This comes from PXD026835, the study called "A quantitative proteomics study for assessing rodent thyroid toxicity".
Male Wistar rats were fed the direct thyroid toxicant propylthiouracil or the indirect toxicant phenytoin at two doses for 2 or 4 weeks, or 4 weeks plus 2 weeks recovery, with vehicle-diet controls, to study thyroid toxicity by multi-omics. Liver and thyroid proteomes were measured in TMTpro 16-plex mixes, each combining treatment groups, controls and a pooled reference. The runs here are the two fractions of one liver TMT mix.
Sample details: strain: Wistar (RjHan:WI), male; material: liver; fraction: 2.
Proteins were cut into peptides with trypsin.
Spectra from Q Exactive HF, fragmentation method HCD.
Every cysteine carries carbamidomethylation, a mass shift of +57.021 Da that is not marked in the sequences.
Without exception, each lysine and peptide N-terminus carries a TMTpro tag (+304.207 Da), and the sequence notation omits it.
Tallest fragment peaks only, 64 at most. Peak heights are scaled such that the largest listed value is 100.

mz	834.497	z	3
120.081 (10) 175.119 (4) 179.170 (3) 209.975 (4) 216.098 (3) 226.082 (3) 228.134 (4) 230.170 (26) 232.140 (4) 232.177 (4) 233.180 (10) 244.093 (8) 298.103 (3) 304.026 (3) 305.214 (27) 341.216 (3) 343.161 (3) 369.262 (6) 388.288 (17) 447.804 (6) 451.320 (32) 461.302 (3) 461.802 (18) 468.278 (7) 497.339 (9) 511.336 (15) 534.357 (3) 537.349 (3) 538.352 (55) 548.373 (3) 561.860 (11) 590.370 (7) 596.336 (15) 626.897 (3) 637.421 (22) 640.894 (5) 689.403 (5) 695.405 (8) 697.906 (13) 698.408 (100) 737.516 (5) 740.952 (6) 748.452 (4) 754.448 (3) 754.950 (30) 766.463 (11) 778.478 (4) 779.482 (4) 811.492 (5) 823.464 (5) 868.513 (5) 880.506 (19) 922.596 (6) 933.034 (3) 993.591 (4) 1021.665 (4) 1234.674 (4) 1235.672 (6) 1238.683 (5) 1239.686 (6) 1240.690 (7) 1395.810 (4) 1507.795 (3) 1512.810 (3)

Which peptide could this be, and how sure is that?
KGQVTGTDLINEVSK (confidence 99%)

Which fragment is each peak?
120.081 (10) [unassigned] 175.119 (4) [unassigned] 179.170 (3) [unassigned] 209.975 (4) [unassigned] 216.098 (3) [int. NE-CO] 226.082 (3) [int. NE-H2O] 228.134 (4) [int. QV] 230.170 (26) [unassigned] 232.140 (4) [unassigned] 232.177 (4) [unassigned] 233.180 (10) [unassigned] 244.093 (8) [int. NE] 298.103 (3) [unassigned] 304.026 (3) [unassigned] 305.214 (27) [cleaved tag] 341.216 (3) [int. LIN] 343.161 (3) [int. NEV] 369.262 (6) [b1(2+)] 388.288 (17) [unassigned] 447.804 (6) [unassigned] 451.320 (32) [y1] 461.302 (3) [unassigned] 461.802 (18) [b3(2+)] 468.278 (7) [unassigned] 497.339 (9) [unassigned] 511.336 (15) [b4(2+)] 534.357 (3) [unassigned] 537.349 (3) [unassigned] 538.352 (55) [y2] 548.373 (3) [unassigned] 561.860 (11) [b5(2+)] 590.370 (7) [b6(2+)] 596.336 (15) [unassigned] 626.897 (3) [unassigned] 637.421 (22) [y3] 640.894 (5) [b7(2+)] 689.403 (5) [b8-H2O(2+)] 695.405 (8) [unassigned] 697.906 (13) [unassigned] 698.408 (100) [b8(2+)] 737.516 (5) [b1] 740.952 (6) [unassigned] 748.452 (4) [y4-H2O] 754.448 (3) [unassigned] 754.950 (30) [b9(2+)] 766.463 (11) [y4] 778.478 (4) [unassigned] 779.482 (4) [unassigned] 811.492 (5) [b10(2+)] 823.464 (5) [unassigned] 868.513 (5) [b11(2+)] 880.506 (19) [y5] 922.596 (6) [b3] 933.034 (3) [b12(2+)] 993.591 (4) [y6] 1021.665 (4) [b4] 1234.674 (4) [unassigned] 1235.672 (6) [unassigned] 1238.683 (5) [unassigned] 1239.686 (6) [unassigned] 1240.690 (7) [unassigned] 1395.810 (4) [b8] 1507.795 (3) [unassigned] 1512.810 (3) [unassigned]

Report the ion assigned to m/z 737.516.
That's b1 at m/z 737.516, in other words the first residue (K), charge 1+.

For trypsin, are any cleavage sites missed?
1 left uncut: after K1.